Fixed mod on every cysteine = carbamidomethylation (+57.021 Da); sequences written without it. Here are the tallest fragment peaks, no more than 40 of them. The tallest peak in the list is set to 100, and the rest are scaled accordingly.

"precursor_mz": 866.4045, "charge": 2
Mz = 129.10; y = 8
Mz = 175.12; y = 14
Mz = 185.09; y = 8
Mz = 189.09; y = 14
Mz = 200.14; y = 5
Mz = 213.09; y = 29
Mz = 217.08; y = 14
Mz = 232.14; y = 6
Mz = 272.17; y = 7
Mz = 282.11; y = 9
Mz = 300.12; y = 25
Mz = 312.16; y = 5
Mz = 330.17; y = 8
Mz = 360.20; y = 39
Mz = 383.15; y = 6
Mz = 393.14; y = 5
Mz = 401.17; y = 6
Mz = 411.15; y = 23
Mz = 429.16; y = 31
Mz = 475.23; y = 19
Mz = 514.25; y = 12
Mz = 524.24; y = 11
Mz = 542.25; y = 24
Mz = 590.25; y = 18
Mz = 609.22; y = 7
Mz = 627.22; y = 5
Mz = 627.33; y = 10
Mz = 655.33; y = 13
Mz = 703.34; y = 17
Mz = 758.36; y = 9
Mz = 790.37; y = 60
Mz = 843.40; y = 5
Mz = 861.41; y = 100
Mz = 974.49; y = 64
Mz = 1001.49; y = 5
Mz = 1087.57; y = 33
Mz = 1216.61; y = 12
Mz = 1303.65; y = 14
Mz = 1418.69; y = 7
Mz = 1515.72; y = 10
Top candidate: SEPDSELLASLDDQGR - very high
Modified residues: none
Monoisotopic mass: 1730.7959 Da
Precursor error: -0.8 ppm
Intensity explained: 87%
Cleavages seen: 13 of 15
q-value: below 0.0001
Measured neutral mass: 1730.794 Da
Ion assignments:
mz,ion
175.12,y1
232.14,y2
360.20,y3
475.23,y4
590.25,y5
703.34,y6
790.37,y7
861.41,y8
974.49,y9
1087.57,y10
1216.61,y11
1303.65,y12
1515.72,y14
217.08,b2
429.16,b4
843.40,y8-H2O
411.15,b4-H2O
627.22,b6-H2O
189.09,a2
401.17,a4
185.09,PD-CO internal
213.09,PD internal
282.11,PDS-H2O internal
300.12,PDS internal
312.16,SEL-H2O internal
330.17,SEL internal
542.25,PDSEL internal
655.33,PDSELL internal

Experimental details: The sample comes from Streptomyces peucetius subsp. caesius. Enzyme used for proteolysis: trypsin. MS instrument: Q Exactive HF | fragmentation: HCD.